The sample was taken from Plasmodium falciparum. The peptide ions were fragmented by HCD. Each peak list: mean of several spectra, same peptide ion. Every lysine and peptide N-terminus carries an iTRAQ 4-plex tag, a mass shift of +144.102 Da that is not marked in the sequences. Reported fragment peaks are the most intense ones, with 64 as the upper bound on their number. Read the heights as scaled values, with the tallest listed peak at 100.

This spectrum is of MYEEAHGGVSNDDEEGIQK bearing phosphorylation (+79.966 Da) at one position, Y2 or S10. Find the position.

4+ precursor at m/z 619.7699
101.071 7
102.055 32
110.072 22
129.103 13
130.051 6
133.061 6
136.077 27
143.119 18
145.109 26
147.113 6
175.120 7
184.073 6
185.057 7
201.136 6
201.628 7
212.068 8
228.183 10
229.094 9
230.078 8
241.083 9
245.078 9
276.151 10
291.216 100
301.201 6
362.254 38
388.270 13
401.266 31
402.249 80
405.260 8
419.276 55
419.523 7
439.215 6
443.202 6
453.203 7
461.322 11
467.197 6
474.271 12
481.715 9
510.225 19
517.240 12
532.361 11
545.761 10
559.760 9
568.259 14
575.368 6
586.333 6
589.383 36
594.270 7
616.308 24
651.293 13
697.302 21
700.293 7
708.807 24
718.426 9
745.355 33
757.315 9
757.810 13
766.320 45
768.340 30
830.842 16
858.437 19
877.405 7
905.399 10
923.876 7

Modified at S10: MYEEAHGGVS(+79.97)NDDEEGIQK. Take b8++ at 510.225, b4 at 697.302 and b5 at 768.340: this evidence fits S10 and not Y2.

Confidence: confident, 99%
Fragment assignments:
- 101.071: immonium Q
- 102.055: immonium E
- 110.072: immonium H
- 136.077: immonium Y
- 145.109: whole tag
- 201.628: y2-NH3++
- 230.078: internal ND
- 245.078: internal DE
- 276.151: b1
- 291.216: y1
- 401.266: y2-H2O
- 402.249: y2-NH3
- 419.276: y2
- 439.215: b2
- 453.203: b6++
- 467.197: internal EEAH
- 481.715: b7++
- 510.225: b8++
- 532.361: y3
- 559.760: b9++
- 568.259: b3
- 589.383: y4
- 594.270: b10-H3PO4++
- 651.293: b11-H3PO4++
- 697.302: b4
- 708.807: b12-H3PO4++
- 718.426: y5
- 766.320: b13-H3PO4++
- 768.340: b5
- 830.842: b14-H3PO4++
- 877.405: a6
- 905.399: b6
- 923.876: b16-H3PO4++